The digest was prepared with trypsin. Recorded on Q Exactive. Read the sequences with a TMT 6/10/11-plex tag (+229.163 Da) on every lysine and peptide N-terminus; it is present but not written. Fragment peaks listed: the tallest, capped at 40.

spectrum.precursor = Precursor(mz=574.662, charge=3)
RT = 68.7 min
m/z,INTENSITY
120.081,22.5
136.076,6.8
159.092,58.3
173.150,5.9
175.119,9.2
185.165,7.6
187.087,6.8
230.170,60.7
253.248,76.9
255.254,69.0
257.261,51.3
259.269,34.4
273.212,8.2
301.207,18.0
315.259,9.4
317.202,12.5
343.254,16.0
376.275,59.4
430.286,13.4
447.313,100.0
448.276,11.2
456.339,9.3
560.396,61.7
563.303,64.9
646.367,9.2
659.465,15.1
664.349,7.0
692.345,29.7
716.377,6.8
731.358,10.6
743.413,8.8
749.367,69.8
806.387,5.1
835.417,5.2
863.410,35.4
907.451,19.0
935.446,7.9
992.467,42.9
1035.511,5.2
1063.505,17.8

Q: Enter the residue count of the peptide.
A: Length: 12 residues.

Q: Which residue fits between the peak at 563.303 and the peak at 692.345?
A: It works out to 129.042, which fits glutamate (E) (residue mass 129.043).

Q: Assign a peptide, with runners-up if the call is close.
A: AFDEGWGAVIAK [0.99]

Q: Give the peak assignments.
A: 376.275 y1, 447.313 y2, 560.396 y3, 659.465 y4, 301.207 b1, 448.276 b2, 563.303 b3, 692.345 b4, 749.367 b5, 935.446 b6, 992.467 b7, 1063.505 b8, 430.286 y2-17, 731.358 b5-18, 273.212 a1, 664.349 a4, 907.451 a6, 1035.511 a8, 120.081 immonium F, 159.092 immonium W, 230.170 whole tag

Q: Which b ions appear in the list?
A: b1, b2, b3, b4, b5, b6, b7 and b8.

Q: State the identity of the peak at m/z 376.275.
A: What appears at m/z 376.275 is y1, namely the last residue (K), charge 1+.

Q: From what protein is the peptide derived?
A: dihydropyrimidine dehydrogenase (NADP(+)) (KIW84_010769, A0A9D4YPW3, Pisum sativum), residues 80 to 91.

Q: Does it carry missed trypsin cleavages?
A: No missed sites.